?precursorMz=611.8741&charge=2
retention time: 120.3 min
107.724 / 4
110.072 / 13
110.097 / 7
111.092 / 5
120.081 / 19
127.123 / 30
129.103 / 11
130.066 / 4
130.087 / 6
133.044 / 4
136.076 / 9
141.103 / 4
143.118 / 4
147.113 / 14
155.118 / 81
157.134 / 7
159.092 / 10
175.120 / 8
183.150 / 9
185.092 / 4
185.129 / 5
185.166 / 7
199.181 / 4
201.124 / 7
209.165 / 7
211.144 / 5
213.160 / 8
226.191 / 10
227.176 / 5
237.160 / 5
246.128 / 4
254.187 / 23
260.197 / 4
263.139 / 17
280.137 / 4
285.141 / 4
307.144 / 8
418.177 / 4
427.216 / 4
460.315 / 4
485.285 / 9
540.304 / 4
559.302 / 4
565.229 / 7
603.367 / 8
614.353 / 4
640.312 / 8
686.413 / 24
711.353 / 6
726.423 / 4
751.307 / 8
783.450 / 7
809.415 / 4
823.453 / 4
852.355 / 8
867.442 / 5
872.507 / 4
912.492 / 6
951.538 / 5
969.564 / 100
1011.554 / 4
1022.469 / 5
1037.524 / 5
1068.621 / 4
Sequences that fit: {"[+26.0157]-KVPSVPESLLK": 0.70}
Identified fragments:
107.724 / 4 unknown
110.072 / 13 unknown
110.097 / 7 unknown
111.092 / 5 unknown
120.081 / 19 unknown
127.123 / 30 a1
129.103 / 11 y1-H2O
130.066 / 4 unknown
130.087 / 6 y1-NH3
133.044 / 4 unknown
136.076 / 9 unknown
141.103 / 4 unknown
143.118 / 4 unknown
147.113 / 14 y1
155.118 / 81 b1
157.134 / 7 unknown
159.092 / 10 unknown
175.120 / 8 unknown
183.150 / 9 unknown
185.092 / 4 int PS
185.129 / 5 unknown
185.166 / 7 unknown
199.181 / 4 int LL-CO
201.124 / 7 int SL
209.165 / 7 unknown
211.144 / 5 unknown
213.160 / 8 unknown
226.191 / 10 a2
227.176 / 5 int LL
237.160 / 5 b2-NH3
246.128 / 4 unknown
254.187 / 23 b2
260.197 / 4 y2
263.139 / 17 unknown
280.137 / 4 unknown
285.141 / 4 unknown
307.144 / 8 unknown
418.177 / 4 unknown
427.216 / 4 int PESL
460.315 / 4 y4
485.285 / 9 y9 2+
540.304 / 4 int PESLL
559.302 / 4 unknown
565.229 / 7 unknown
603.367 / 8 precursor-NH3 2+
614.353 / 4 unknown
640.312 / 8 unknown
686.413 / 24 y6
711.353 / 6 unknown
726.423 / 4 unknown
751.307 / 8 unknown
783.450 / 7 unknown
809.415 / 4 unknown
823.453 / 4 unknown
852.355 / 8 unknown
867.442 / 5 unknown
872.507 / 4 y8
912.492 / 6 unknown
951.538 / 5 unknown
969.564 / 100 y9
1011.554 / 4 unknown
1022.469 / 5 unknown
1037.524 / 5 unknown
1068.621 / 4 unknown

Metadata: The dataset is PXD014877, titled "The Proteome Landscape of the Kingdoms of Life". Sample conditions: organism: Gallus gallus; fraction: high-pH fraction 7. Cleavage enzyme: trypsin. Instrument and fragmentation method: Q Exactive, HCD.